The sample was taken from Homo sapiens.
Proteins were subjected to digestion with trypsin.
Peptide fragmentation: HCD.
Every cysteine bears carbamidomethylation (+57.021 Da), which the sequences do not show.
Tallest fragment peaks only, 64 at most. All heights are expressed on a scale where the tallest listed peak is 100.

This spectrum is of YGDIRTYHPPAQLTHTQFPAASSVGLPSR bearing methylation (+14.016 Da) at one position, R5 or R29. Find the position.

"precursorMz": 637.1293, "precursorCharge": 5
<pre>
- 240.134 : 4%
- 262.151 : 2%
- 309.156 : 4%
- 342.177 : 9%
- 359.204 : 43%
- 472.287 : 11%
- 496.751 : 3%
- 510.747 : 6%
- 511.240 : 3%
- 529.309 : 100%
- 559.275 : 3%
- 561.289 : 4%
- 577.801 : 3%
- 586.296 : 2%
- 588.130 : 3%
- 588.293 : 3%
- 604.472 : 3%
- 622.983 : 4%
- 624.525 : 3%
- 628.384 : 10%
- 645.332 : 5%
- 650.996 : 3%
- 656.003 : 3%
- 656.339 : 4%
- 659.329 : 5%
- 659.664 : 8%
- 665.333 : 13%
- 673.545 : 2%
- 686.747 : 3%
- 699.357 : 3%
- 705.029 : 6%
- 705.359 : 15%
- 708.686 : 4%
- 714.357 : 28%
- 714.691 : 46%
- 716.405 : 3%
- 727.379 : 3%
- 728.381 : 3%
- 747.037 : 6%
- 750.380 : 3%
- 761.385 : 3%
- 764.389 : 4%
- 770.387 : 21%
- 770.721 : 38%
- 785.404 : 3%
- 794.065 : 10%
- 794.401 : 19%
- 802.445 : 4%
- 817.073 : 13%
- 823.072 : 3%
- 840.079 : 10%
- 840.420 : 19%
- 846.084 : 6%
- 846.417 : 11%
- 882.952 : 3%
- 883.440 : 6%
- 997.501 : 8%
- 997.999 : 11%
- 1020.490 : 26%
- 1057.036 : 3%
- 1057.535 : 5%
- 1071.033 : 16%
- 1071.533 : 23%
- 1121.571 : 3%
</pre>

With the modification at R5, the peptide reads YGDIR(me)TYHPPAQLTHTQFPAASSVGLPSR. Evidence: y3 at 359.204, y5 at 529.309 and b18+++ at 714.357. Fits R5. Does not fit R29.

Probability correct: 0.99
Annotated peaks: {"240.134": "internal PAA", "262.151": "y2", "342.177": "y3-NH3", "359.204": "y3", "472.287": "y4", "510.747": "b8++", "529.309": "y5", "559.275": "b9++", "628.384": "y6", "665.333": "b17+++", "714.357": "b18+++", "714.691": "b18+++ isotope", "770.387": "b20+++", "770.721": "b20+++ isotope", "794.065": "b21+++", "794.401": "b21+++ isotope", "802.445": "y8", "823.072": "b22+++", "882.952": "b15++", "883.440": "b7", "997.501": "b17++", "997.999": "b17++ isotope", "1020.490": "b8", "1071.033": "b18++", "1071.533": "b18++ isotope"}